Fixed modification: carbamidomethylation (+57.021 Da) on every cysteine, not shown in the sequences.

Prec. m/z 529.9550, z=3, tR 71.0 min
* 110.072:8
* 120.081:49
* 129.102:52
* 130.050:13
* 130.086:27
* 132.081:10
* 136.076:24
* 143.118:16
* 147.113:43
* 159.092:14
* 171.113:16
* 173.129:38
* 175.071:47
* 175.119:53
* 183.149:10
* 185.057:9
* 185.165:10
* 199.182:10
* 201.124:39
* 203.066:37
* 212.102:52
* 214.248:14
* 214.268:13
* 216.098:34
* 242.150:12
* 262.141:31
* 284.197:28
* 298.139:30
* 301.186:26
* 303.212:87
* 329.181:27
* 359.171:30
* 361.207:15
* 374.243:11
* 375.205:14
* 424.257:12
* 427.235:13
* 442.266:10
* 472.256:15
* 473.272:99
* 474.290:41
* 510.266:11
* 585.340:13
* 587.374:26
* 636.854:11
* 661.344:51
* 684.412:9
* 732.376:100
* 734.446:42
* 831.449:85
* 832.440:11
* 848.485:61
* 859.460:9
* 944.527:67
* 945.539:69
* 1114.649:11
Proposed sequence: DSLSAGILVAGWDKR
Est. probability: 99%
Modified residues: none; Precursor error: +1.0 ppm; Intensity explained: 45%; Bonds covered: 9 of 14; Protein's organism: Dreissena polymorpha; Order not fixed by the main ion series: D1-S2, S4-A5, G6-I7, G11-D13
Explained peaks: 175.12 -> y1 | 303.21 -> y2 | 661.34 -> y5 | 732.38 -> y6 | 831.45 -> y7 | 944.53 -> y8 | 1114.65 -> y10 | 636.85 -> y12^2 | 203.07 -> b2 | 185.06 -> b2-18 | 298.14 -> b3-18 | 175.07 -> a2 | 216.10 -> int SAG | 242.15 -> int AGI | 284.20 -> int GIL | 329.18 -> int LSAG | 159.09 -> imm(W) | 945.54 -> y8+i

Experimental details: The sample comes from Dreissena polymorpha. Protease used: trypsin. Instrument | Q Exactive HF.